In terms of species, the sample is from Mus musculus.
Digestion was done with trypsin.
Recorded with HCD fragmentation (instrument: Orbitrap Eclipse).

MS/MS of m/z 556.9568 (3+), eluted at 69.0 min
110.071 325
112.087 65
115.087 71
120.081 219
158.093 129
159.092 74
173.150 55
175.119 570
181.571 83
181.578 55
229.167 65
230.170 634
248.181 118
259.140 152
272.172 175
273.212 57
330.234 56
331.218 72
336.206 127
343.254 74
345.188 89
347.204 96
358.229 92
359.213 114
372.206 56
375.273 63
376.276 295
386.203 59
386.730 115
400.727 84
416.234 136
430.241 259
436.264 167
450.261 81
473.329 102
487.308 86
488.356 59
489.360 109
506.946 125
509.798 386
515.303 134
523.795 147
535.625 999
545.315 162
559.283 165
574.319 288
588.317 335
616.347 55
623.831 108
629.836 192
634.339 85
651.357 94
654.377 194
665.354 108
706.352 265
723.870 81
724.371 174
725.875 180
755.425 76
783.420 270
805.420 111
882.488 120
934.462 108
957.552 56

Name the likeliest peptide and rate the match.
(+229.16)-EGVREVFEM(+15.99)ATR (prob. 0.99)

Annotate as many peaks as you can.
| m/z | ion |
|---|---|
| 112.087 | imm R-NH3 |
| 120.081 | imm F |
| 158.093 | y1-NH3 |
| 175.119 | y1 |
| 230.170 | intact tag |
| 259.140 | y2-NH3 |
| 331.218 | a1 |
| 336.206 | b4^2 |
| 347.204 | y3 |
| 359.213 | b1 |
| 400.727 | b5^2 |
| 416.234 | b2 |
| 430.241 | y4-CH4SO |
| 450.261 | b6^2 |
| 487.308 | a3 |
| 515.303 | b3 |
| 523.795 | b7^2 |
| 535.625 | precursor-CH4SO^3 |
| 559.283 | y5-CH4SO |
| 588.317 | b8^2 |
| 654.377 | b4-NH3 |
| 706.352 | y6-CH4SO |
| 783.420 | b5-NH3 |
| 805.420 | y7-CH4SO |
| 882.488 | b6-NH3 |
| 934.462 | y8-CH4SO |

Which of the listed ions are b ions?
b1, b2, b3, b4, b5, b6, b7 and b8.

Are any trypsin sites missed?
Yes, 1: after R4.

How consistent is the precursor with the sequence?
Since the calculated m/z is 556.9574, the error works out to -1.1 ppm.

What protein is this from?
Rho-related GTP-binding protein RhoC (Rhoc, Q62159), residues 165 to 176.